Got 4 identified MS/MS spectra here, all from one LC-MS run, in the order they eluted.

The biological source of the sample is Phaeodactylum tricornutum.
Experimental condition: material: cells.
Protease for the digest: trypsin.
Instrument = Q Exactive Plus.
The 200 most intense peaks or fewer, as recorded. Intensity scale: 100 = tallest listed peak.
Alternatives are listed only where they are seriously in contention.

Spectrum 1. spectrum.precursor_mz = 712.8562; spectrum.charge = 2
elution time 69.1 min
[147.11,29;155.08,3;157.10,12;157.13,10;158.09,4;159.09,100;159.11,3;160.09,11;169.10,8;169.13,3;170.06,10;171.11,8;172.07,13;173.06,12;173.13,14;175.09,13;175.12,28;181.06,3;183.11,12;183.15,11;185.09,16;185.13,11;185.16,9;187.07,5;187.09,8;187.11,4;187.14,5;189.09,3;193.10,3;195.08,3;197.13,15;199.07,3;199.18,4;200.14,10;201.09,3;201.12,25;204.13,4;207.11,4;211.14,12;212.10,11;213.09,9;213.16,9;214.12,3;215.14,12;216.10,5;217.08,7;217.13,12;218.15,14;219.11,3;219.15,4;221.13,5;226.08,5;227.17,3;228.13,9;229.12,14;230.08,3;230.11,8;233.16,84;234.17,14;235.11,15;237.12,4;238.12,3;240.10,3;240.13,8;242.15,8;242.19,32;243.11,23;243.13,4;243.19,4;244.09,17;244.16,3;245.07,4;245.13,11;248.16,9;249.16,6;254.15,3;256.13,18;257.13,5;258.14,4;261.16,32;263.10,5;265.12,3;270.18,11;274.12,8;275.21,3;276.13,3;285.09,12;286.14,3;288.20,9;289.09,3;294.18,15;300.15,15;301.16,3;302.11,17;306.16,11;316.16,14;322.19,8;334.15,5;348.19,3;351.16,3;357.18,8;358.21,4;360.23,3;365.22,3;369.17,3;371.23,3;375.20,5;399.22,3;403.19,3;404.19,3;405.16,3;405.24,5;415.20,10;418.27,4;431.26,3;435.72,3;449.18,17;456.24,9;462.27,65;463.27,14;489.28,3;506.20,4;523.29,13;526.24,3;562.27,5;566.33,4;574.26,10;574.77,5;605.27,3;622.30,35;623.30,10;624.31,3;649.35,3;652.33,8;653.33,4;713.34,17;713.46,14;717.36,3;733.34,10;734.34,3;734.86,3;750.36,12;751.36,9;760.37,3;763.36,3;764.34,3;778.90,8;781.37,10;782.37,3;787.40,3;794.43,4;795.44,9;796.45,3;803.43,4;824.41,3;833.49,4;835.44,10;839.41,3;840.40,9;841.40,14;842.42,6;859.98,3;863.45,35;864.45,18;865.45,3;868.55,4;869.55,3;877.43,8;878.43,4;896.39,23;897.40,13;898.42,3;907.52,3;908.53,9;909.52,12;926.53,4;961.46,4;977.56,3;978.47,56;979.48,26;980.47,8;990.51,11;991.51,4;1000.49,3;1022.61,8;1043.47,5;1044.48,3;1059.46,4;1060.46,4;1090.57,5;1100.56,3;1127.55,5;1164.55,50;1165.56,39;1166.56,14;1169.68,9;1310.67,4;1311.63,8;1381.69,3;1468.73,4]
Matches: {"IFWDLQC(+57.02)PFAK": "confident, 99%"}
Assigned peaks: y1 = 147.11 | immonium W = 159.09 | immonium W M+1 = 160.09 | y2-H2O = 200.14 | y2-NH3 = 201.12 | y2 = 218.15 | a2 = 233.16 | a2 M+1 = 234.17 | b2 = 261.16 | PFA internal = 316.16 | y3-NH3 = 348.19 | DLQ internal = 357.18 | y3 = 365.22 | C(+57.02)PF internal = 405.16 | WDL internal = 415.20 | FWD internal = 449.18 | y4 = 462.27 | y4 M+1 = 463.27 | b4 = 562.27 | y9-NH3++ = 574.26 | y9-NH3++ M+1 = 574.77 | y5-NH3 = 605.27 | y5 = 622.30 | y5 M+1 = 623.30 | y5 M+2 = 624.31 | y6-NH3 = 733.34 | y6-NH3 M+1 = 734.34 | y6 = 750.36 | y6 M+1 = 751.36 | y7 = 863.45 | y7 M+1 = 864.45 | y7 M+2 = 865.45 | y8-NH3 = 961.46 | y8 = 978.47 | y8 M+1 = 979.48 | b8-NH3 = 1043.47 | b8-NH3 M+1 = 1044.48 | y9 = 1164.55 | y9 M+1 = 1165.56 | y9 M+2 = 1166.56 | y10 = 1311.63

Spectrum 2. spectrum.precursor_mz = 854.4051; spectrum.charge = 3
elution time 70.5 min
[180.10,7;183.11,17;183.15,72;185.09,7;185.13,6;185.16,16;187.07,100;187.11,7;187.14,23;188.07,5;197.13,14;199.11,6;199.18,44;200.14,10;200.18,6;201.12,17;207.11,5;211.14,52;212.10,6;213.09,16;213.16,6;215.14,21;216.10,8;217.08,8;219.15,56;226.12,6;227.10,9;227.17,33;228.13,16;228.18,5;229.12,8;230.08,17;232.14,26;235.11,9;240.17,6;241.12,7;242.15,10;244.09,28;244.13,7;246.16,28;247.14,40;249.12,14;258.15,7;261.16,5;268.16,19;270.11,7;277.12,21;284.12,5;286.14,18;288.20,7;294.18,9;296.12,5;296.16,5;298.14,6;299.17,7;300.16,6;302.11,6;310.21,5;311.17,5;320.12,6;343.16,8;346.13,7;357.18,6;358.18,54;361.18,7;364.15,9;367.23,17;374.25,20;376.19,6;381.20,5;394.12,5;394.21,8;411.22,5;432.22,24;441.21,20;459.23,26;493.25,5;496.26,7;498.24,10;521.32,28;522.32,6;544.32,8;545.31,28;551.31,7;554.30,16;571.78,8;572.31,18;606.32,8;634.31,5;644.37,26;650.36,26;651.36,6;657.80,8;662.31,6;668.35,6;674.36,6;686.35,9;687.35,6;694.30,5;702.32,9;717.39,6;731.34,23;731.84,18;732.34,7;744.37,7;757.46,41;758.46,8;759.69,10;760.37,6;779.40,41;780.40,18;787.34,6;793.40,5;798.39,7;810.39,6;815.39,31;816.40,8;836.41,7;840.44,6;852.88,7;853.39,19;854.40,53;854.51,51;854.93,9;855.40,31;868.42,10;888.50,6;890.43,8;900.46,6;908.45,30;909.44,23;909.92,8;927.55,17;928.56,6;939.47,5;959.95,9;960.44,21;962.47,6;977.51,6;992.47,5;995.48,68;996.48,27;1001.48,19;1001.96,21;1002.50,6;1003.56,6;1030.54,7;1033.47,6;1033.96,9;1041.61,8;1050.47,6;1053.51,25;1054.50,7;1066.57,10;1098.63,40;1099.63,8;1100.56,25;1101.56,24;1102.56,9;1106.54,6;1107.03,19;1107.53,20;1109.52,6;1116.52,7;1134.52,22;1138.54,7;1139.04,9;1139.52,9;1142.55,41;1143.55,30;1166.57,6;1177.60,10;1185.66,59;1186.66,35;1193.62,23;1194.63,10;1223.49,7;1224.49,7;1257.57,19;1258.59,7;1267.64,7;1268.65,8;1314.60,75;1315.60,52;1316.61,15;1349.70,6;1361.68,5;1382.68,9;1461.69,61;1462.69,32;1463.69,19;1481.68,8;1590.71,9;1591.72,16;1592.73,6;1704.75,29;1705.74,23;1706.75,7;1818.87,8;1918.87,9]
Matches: {"DAVPLM(+15.99)TLNEFGDFSEEEFKAR": "fairly confident, 90%"}
Assigned peaks: b2 = 187.07 | b2 M+1 = 188.07 | y2 = 246.16 | a3 = 258.15 | y4++ = 261.16 | AVP internal = 268.16 | b3 = 286.14 | VPL internal = 310.21 | FGD internal = 320.12 | LNE internal = 357.18 | PLM(+15.99) internal = 358.18 | FSE internal = 364.15 | y3 = 374.25 | y6-H2O++ = 381.20 | PLM(+15.99)T internal = 459.23 | y8++ = 498.24 | y4 = 521.32 | y4 M+1 = 522.32 | y9++ = 571.78 | PLM(+15.99)TL internal = 572.31 | y5 = 650.36 | y5 M+1 = 651.36 | y11++ = 657.80 | y12++ = 731.34 | y12++ M+1 = 731.84 | y12++ M+2 = 732.34 | b7 = 744.37 | y6 = 779.40 | y6 M+1 = 780.40 | y13-NH3++ = 787.34 | precursor+++ = 854.40 | y7-H2O = 890.43 | y7 = 908.45 | y16++ = 959.95 | y8 = 995.48 | y8 M+1 = 996.48 | y17++ = 1033.47 | y17++ M+1 = 1033.96 | y19-CH4SO++ = 1106.54 | y19++ = 1138.54 | y19++ M+1 = 1139.04 | y9 = 1142.55 | y9 M+1 = 1143.55 | y10 = 1257.57 | y11 = 1314.60 | y11 M+1 = 1315.60 | y11 M+2 = 1316.61 | y13 = 1590.71 | y13 M+1 = 1591.72 | y13 M+2 = 1592.73 | y14 = 1704.75 | y14 M+1 = 1705.74 | y14 M+2 = 1706.75 | y16 = 1918.87
Further peaks fit a co-eluting peptide: ILVDTLNAFDLC(+57.02)SVK, charge 2, m/z 854.46; its peaks: b2 = 227.17 | y4 = 493.25 | y7 = 868.42 | y9 = 1053.51 | y11 = 1267.64

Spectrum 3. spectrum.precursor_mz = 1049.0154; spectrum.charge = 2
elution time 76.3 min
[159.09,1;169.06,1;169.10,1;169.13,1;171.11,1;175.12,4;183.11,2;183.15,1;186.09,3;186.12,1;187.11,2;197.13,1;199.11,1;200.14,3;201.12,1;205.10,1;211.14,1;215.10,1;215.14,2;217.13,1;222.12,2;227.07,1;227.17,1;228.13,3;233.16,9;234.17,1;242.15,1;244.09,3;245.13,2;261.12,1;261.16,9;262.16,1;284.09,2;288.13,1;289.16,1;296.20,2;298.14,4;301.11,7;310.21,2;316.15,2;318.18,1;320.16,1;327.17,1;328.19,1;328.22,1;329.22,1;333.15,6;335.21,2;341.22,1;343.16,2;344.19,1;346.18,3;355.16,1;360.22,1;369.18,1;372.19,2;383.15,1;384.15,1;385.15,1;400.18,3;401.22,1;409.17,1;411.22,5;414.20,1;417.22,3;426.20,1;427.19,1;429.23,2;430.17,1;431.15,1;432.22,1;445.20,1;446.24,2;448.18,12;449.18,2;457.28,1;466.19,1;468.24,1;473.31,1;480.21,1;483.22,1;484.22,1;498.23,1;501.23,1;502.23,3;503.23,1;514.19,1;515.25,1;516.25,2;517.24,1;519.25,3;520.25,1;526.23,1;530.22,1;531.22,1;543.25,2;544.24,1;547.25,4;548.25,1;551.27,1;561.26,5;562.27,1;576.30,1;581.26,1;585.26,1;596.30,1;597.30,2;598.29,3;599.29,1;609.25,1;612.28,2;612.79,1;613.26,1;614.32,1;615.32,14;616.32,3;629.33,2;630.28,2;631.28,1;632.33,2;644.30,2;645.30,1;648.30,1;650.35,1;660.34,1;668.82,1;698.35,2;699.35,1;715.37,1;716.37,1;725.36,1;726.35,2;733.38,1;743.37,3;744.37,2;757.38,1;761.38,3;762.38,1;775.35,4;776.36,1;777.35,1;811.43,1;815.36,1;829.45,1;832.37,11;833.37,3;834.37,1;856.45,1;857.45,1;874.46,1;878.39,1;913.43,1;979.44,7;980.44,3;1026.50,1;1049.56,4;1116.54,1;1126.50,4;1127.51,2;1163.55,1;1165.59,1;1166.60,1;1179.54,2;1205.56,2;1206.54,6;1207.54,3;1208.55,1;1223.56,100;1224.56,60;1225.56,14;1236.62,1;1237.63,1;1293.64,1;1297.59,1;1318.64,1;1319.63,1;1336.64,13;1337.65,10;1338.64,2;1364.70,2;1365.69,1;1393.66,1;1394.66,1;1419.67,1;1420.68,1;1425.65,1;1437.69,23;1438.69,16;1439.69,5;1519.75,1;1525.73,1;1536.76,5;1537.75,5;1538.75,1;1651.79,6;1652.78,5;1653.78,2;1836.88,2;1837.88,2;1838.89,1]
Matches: {"IFGQDVTLPFFGC(+57.02)PTAGNR": "confident, 99%"}
Assigned peaks: PT-CO internal = 171.11 | y1 = 175.12 | VT-H2O internal = 183.11 | LP-CO internal = 183.15 | GQ internal = 186.09 | DV-CO internal = 187.11 | TL-H2O internal = 197.13 | PT internal = 199.11 | VT internal = 201.12 | FG internal = 205.10 | LP internal = 211.14 | DV internal = 215.10 | TL internal = 215.14 | PF-CO internal = 217.13 | a2 = 233.16 | a2 M+1 = 234.17 | QD internal = 244.09 | PF internal = 245.13 | b2 = 261.16 | b2 M+1 = 262.16 | y2 = 289.16 | DVT-H2O internal = 298.14 | GQD internal = 301.11 | DVT internal = 316.15 | b3 = 318.18 | PTAG internal = 327.17 | FGQ internal = 333.15 | QDV internal = 343.16 | y3 = 346.18 | GQDV internal = 400.18 | y4 = 417.22 | DVTL internal = 429.23 | b4 = 446.24 | FGQD internal = 448.18 | FGQD internal M+1 = 449.18 | b5-NH3 = 544.24 | b5 = 561.26 | b5 M+1 = 562.27 | y6-NH3 = 598.29 | y6-NH3 M+1 = 599.29 | PFFGC(+57.02) internal = 609.25 | y11++ = 612.28 | y11++ M+1 = 612.79 | y6 = 615.32 | y6 M+1 = 616.32 | y12++ = 668.82 | a7 = 733.38 | b7-H2O = 743.37 | b7-H2O M+1 = 744.37 | b7 = 761.38 | b7 M+1 = 762.38 | y7 = 775.35 | y8 = 832.37 | y8 M+1 = 833.37 | y8 M+2 = 834.37 | b8-H2O = 856.45 | b8-H2O M+1 = 857.45 | b8 = 874.46 | y9 = 979.44 | y9 M+1 = 980.44 | y10 = 1126.50 | y10 M+1 = 1127.51 | y11-H2O = 1205.56 | y11-NH3 = 1206.54 | y11-NH3 M+1 = 1207.54 | y11-NH3 M+2 = 1208.55 | y11 = 1223.56 | y11 M+1 = 1224.56 | y11 M+2 = 1225.56 | y12-H2O = 1318.64 | y12-NH3 = 1319.63 | y12 = 1336.64 | y12 M+1 = 1337.65 | y12 M+2 = 1338.64 | y13-H2O = 1419.67 | y13 = 1437.69 | y13 M+1 = 1438.69 | y13 M+2 = 1439.69 | y14 = 1536.76 | y14 M+1 = 1537.75 | y14 M+2 = 1538.75 | y15 = 1651.79 | y17 = 1836.88 | y17 M+1 = 1837.88 | y17 M+2 = 1838.89

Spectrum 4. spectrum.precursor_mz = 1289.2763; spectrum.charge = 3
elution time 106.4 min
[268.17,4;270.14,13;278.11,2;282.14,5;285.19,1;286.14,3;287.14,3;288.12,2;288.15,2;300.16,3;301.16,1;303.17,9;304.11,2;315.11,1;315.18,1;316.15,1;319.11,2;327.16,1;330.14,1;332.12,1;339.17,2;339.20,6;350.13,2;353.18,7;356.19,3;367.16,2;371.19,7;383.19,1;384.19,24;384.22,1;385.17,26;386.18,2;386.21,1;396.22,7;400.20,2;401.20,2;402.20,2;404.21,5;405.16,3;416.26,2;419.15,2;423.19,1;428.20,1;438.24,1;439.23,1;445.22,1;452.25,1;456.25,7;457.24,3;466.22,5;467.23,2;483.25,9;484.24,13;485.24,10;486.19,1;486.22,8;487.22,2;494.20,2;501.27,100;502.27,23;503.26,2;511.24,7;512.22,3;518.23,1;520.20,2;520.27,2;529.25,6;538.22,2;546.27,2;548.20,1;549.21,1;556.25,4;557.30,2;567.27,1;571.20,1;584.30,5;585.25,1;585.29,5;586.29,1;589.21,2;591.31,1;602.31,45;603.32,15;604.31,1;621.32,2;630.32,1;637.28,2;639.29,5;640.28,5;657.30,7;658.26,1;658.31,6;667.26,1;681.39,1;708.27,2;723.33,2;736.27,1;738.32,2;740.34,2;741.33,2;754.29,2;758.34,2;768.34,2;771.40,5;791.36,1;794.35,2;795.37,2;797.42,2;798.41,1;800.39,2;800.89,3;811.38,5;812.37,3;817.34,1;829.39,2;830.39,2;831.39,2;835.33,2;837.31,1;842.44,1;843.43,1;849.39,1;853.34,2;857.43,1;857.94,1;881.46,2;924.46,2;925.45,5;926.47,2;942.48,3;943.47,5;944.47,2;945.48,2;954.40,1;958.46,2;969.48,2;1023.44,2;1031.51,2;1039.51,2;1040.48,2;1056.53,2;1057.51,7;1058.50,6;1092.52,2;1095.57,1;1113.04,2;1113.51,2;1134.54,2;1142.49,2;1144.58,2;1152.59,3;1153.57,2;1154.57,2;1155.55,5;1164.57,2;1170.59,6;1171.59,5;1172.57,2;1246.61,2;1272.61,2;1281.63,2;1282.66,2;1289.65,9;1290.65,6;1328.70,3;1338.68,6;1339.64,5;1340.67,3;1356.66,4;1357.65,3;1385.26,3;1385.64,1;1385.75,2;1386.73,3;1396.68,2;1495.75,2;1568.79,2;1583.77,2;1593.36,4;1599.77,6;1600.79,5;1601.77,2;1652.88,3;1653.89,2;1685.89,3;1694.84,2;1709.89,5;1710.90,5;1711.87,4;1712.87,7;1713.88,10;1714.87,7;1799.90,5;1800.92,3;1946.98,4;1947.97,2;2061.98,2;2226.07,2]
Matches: {"TC(+57.02)GPLQTALDLWKDISFNYTSTDTSDFSVTPTANV": "fairly confident, 90%"}
Assigned peaks: GPL internal = 268.17 | PTA internal = 270.14 | NY internal = 278.11 | y3-NH3 = 286.14 | TAN internal = 287.14 | SVT internal = 288.15 | ALD internal = 300.16 | ALD internal M+1 = 301.16 | y3 = 303.17 | STD internal = 304.11 | WK internal = 315.18 | b3 = 319.11 | SDF-H2O internal = 332.12 | PLQ internal = 339.20 | SDF internal = 350.13 | TPTA internal = 371.19 | PTAN internal = 384.19 | y4-H2O = 386.21 | GPLQ internal = 396.22 | TALD internal = 401.20 | y4 = 404.21 | TSTD internal = 405.16 | C(+57.02)GPL internal = 428.20 | y5-H2O = 483.25 | y5-NH3 = 484.24 | y5 = 501.27 | y5 M+1 = 502.27 | b5-H2O = 511.24 | b5 = 529.25 | y6-H2O = 584.30 | y6-NH3 = 585.29 | y6-NH3 M+1 = 586.29 | y6 = 602.31 | y6 M+1 = 603.32 | y6 M+2 = 604.31 | b6-H2O = 639.29 | b6-NH3 = 640.28 | b6 = 657.30 | b6 M+1 = 658.31 | b7-H2O = 740.34 | b7-NH3 = 741.33 | b7 = 758.34 | y8-NH3 = 771.40 | b14++ = 800.39 | b14++ M+1 = 800.89 | b8-H2O = 811.38 | b8-NH3 = 812.37 | b8 = 829.39 | b9-H2O = 924.46 | b9-NH3 = 925.45 | b9 = 942.48 | b10-NH3 = 1040.48 | b10 = 1057.51 | b11-H2O = 1152.59 | b11-NH3 = 1153.57 | b20-NH3++ = 1154.57 | b11 = 1170.59 | b11 M+1 = 1171.59 | b12-H2O = 1338.68 | b12-NH3 = 1339.64 | b12 = 1356.66 | b14 = 1599.77 | b14 M+1 = 1600.79 | b15-H2O = 1694.84 | b15 = 1712.87 | b15 M+1 = 1713.88 | b16 = 1799.90 | b16 M+1 = 1800.92 | b17 = 1946.98 | b17 M+1 = 1947.97